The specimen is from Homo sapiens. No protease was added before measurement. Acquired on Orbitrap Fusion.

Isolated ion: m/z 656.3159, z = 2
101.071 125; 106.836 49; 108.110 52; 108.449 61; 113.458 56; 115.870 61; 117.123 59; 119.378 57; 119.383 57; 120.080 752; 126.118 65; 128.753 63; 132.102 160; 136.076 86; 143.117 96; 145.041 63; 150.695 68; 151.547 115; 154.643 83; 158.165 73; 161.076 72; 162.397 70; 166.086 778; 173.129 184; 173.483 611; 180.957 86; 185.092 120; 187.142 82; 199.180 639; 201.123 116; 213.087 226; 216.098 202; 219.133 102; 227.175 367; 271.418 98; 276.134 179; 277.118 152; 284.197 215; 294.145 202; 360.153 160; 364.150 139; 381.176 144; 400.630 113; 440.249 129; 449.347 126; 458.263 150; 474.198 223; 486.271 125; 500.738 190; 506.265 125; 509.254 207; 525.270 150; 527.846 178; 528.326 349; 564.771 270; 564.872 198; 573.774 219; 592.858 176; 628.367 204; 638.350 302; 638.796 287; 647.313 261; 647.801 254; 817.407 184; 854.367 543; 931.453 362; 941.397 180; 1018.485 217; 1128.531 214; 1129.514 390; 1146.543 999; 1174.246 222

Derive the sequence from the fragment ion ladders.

The precursor has m/z 656.3159 and charge 2+, which gives a neutral mass of 1310.617 Da.

y ladder (C-terminus first), start = water + proton (19.018):
y1 166.086: +147.068 = F
y2 294.145: +128.059 = Q
y3 381.176: +87.031 = S
y(n) 854.367: +473.191 = a gap that this step does not resolve
y(n) 941.397: +87.030 = S
From the last y ion to the whole peptide (MH+): 370.23 = a gap that this step does not resolve

b ions, from the N-terminus, starting at a proton (1.007):
b2 227.175: +226.168 = possibly L/I + L/I
b3 284.197: +57.022 = G
b5 458.263: +174.066 = perhaps A + C, or S + S (order unknown)
b(n) 817.407: +359.144 = a gap that this step does not resolve
b(n) 931.453: +114.046 = N
b(n) 1018.485: +87.032 = S
b(n) 1146.543: +128.058 = Q
Final b -> MH+ less water: 147.07 = F

b 284.197 plus y 941.397 differs from the neutral mass plus two protons by 87.04 = S

Sequence with mass gaps: [226.168 Da]GSS[359.144 Da]NSQF.

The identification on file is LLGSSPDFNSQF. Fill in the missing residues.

226.168 Da is LL, whose residues add up to 226.168.
359.144 Da is PDF, whose residues add up to 359.148.
Calculated mass 1310.614 Da; observed 1310.617 Da.

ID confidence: 99%
What each peak is:
1146.54: b11
166.09: y1
120.08: imm. F
199.18: a2
854.37: y7
1129.51: b11-17
227.18: b2
931.45: b9
647.31: p-18^2
647.80: p-17^2
213.09: internal PD
474.20: internal PDFN
1018.49: b10
284.20: b3
1128.53: b11-18
294.15: y2
216.10: internal SQ
817.41: b8
941.40: y8
276.13: y2-18
360.15: internal PDF
277.12: y2-17
458.26: b5
381.18: y3
364.15: y3-17
440.25: b5-18
101.07: imm. Q
185.09: internal SP